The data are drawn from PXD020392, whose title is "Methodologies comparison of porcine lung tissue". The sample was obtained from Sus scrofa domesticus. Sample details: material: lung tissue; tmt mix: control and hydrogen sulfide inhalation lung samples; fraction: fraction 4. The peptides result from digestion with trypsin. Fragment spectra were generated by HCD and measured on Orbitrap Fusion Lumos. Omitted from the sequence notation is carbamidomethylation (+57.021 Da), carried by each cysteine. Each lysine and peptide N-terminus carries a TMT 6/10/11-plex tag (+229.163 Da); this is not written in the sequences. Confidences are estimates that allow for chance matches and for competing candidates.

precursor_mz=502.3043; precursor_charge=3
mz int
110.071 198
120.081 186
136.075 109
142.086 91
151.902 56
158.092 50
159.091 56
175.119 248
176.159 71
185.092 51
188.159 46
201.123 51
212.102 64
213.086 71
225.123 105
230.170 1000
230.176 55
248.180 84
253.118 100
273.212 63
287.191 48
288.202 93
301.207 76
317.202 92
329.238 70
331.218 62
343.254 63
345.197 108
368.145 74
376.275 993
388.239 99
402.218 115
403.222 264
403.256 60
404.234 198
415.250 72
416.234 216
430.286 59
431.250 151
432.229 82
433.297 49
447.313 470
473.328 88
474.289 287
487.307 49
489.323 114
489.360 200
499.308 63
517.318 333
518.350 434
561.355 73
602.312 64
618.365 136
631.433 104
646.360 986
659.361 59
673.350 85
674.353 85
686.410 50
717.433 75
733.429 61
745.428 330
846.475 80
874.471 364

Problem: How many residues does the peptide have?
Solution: It contains 10 residues.

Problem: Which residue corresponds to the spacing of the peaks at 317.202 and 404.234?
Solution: The residue mass of serine (S) is 87.032, which matches the gap of 87.032.

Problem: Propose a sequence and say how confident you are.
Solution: SSLEVELAAK, near certain, 99%

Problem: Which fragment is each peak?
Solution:
  201.123 internal SL
  230.170 tag ion
  317.202 b1
  376.275 y1
  404.234 b2
  430.286 y2-NH3
  447.313 y2
  489.323 a3
  499.308 b3-H2O
  517.318 b3
  518.350 y3
  618.365 a4
  631.433 y4
  646.360 b4
  717.433 a5
  745.428 b5
  846.475 a6
  874.471 b6